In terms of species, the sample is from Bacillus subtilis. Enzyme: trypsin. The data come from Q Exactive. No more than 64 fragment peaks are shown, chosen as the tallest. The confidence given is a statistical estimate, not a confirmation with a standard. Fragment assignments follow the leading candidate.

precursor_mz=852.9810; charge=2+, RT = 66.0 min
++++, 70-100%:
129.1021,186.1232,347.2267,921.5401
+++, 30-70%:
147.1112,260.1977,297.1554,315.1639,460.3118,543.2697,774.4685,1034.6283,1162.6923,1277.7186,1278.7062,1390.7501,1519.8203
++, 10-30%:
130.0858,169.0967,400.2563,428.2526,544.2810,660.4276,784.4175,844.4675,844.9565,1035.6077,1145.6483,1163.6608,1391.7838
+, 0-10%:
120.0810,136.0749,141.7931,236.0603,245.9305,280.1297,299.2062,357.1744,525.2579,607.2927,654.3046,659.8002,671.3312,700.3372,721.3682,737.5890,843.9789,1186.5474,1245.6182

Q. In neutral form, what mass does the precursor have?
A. Using (m/z − 1.00728) × 2, the mass is 1703.947 Da.

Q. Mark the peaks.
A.
mz,ion
147.1112,y(1)
260.1977,y(2)
347.2267,y(3)
460.3118,y(4)
660.4276,y(6)
774.4685,y(7)
921.5401,y(8)
1034.6283,y(9)
1162.6923,y(10)
1277.7186,y(11)
1519.8203,y(13)
186.1232,b(2)
315.1639,b(3)
428.2526,b(4)
543.2697,b(5)
671.3312,b(6)
784.4175,b(7)
129.1021,y(1)-H2O
130.0858,y(1)-NH3
1145.6483,y(10)-NH3
169.0967,b(2)-NH3
297.1554,b(3)-H2O
525.2579,b(5)-H2O
654.3046,b(6)-NH3
400.2563,a(4)
843.9789,precursor-H2O 2+
844.4675,precursor-NH3 2+
357.1744,internal LDQ
120.0810,immonium F

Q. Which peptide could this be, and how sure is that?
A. GKELDQLFNSILSLK
Match probability: 0.99

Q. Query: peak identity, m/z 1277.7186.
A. m/z 1277.7186, ion y(11), the last 11 residues (DQLFNSILSLK), charge 1+.

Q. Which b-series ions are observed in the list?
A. b2, b3, b4, b5, b6 and b7.